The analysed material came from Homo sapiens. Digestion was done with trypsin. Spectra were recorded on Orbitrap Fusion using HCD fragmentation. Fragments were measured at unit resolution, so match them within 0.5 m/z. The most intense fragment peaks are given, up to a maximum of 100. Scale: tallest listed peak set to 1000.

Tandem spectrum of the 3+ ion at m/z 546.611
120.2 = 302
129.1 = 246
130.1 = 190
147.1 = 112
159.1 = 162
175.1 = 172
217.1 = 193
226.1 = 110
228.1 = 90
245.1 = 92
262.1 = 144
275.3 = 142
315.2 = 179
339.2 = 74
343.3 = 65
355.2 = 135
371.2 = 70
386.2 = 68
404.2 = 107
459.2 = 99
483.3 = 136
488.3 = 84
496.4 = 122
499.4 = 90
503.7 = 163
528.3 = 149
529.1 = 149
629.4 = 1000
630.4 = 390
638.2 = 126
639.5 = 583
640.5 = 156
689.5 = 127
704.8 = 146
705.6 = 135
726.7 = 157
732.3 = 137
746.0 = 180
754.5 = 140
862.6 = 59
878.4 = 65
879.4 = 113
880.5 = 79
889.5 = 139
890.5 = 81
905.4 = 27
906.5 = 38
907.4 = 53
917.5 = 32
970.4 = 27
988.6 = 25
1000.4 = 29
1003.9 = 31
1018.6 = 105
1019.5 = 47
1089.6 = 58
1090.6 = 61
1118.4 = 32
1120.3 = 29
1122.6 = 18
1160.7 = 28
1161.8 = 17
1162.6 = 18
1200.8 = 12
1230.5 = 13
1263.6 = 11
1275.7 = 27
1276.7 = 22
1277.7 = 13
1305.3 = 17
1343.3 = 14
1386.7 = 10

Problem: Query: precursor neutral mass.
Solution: Neutral mass = 3 × (m/z − 1.00728) = 1636.811 Da.

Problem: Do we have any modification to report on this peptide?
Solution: Nope.

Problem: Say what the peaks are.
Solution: 147.1 -> y1; 275.3 -> y2; 404.2 -> y3; 629.4 -> y5; 315.2 -> y5^2+; 889.5 -> y7; 1018.6 -> y8; 1089.6 -> y9; 1160.7 -> y10; 1275.7 -> y11; 638.2 -> y11^2+; 746.0 -> y13^2+; 262.1 -> b2; 129.1 -> y1-H2O; 386.2 -> y3-H2O; 245.1 -> b2-NH3; 878.4 -> b8-H2O; 496.4 -> b9-H2O^2+; 120.2 -> imm. F; 630.4 -> y5 iso1; 890.5 -> y7 iso1; 1019.5 -> y8 iso1; 1161.8 -> y10 iso1; 1276.7 -> y11 iso1

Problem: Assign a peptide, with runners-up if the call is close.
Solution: FNTDAAEFIPQEKK
Posterior probability: 99%